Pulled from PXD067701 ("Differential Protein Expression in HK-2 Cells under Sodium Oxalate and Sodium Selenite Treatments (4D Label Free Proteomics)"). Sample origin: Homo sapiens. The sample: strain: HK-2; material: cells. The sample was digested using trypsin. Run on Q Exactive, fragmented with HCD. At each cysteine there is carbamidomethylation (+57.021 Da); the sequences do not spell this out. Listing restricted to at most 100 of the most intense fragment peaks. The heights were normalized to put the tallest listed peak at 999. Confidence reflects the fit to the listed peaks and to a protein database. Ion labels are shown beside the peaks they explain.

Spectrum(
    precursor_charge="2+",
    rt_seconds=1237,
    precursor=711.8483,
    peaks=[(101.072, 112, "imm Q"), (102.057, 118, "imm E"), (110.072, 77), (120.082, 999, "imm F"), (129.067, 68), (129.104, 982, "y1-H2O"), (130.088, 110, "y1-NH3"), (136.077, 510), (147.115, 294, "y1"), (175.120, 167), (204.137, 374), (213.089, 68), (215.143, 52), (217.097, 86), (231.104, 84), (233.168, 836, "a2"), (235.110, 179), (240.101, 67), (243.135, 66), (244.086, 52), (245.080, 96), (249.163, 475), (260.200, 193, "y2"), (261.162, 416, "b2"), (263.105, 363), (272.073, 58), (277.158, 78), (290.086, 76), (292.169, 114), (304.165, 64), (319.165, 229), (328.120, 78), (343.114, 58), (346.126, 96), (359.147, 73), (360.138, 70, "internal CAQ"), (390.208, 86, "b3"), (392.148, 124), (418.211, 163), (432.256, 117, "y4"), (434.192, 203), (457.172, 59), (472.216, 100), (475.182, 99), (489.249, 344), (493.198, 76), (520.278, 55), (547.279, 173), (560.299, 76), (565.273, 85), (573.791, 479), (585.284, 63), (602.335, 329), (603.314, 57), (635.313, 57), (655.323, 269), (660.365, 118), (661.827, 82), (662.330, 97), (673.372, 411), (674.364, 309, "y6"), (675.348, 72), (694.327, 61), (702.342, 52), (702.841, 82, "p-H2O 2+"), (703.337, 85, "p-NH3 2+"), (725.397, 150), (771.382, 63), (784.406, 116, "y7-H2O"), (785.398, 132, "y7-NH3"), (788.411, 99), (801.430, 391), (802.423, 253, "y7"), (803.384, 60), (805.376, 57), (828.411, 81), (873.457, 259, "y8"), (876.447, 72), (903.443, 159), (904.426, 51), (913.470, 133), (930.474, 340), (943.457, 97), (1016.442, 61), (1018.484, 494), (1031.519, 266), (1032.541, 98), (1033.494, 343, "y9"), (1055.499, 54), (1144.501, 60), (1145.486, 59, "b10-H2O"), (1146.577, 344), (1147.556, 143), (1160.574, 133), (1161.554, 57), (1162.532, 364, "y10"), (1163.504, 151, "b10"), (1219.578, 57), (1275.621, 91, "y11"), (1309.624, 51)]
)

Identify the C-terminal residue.
Lysine, K.

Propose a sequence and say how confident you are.
1. FLECAQNQGDIK (very strong, 99%)

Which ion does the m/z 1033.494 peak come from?
m/z 1033.494, ion y9, the last 9 residues (CAQNQGDIK), charge 1+.

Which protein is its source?
Coiled-coil-helix-coiled-coil-helix domain-containing protein 2 (CHCHD2, Q9Y6H1), residues 121 to 132 (not unique: other genes encoding it, 1).

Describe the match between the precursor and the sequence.
Referenced to the computed m/z of 711.8377, the error is +14.8 ppm.